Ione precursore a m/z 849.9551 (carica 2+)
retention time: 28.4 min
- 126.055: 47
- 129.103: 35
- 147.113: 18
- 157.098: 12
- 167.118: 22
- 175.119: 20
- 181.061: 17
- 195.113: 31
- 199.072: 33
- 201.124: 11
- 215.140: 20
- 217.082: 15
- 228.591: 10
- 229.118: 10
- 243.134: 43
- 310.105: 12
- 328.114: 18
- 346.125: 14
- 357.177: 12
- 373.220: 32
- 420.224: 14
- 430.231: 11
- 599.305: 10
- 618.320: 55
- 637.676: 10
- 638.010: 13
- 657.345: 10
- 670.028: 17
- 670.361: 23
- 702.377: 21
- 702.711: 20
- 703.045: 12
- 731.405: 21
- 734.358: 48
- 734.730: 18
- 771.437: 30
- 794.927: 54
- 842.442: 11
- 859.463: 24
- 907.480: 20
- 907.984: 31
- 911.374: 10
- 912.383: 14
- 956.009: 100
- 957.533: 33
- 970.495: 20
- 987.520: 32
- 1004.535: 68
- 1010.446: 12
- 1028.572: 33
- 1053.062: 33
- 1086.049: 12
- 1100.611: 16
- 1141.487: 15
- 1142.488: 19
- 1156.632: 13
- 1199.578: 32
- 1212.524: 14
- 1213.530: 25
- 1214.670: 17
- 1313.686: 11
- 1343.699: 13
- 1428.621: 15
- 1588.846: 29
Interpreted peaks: 129.103 = y1-H2O+; 147.113 = y1+; 215.140 = a2+; 243.134 = b2+; 357.177 = int LEN; 430.231 = y7++; 599.305 = b5+; 618.320 = y5+; 731.405 = y6+; 842.442 = y7-NH3+; 859.463 = y7+; 970.495 = y8-NH3+; 987.520 = y8+; 1100.611 = y9+; 1343.699 = y11+
Sequence: LELENLQQISQQQK
Estimated probability: 0.99
Alternatives: -
Mass error: +0.5 ppm; Intensity explained: 23%; Backbone bonds with an ion: 8 of 13; Species: Homo sapiens; Precursor neutral mass: 1697.896 Da; Residues whose order the peaks leave open: L1-E2, E4-N5, S10-Q13

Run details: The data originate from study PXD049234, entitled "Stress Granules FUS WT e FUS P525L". The biological material was derived from Homo sapiens. Recorded for this sample: material: stress granule immunoprecipitate; genotype: FUS P525L; treatment: anti-GFP pull-down (GFP-G3BP1); stress: sodium arsenite 0.5 mM. Digestion protease: trypsin. Acquisition details: instrument Orbitrap Exploris 480, fragmentation HCD.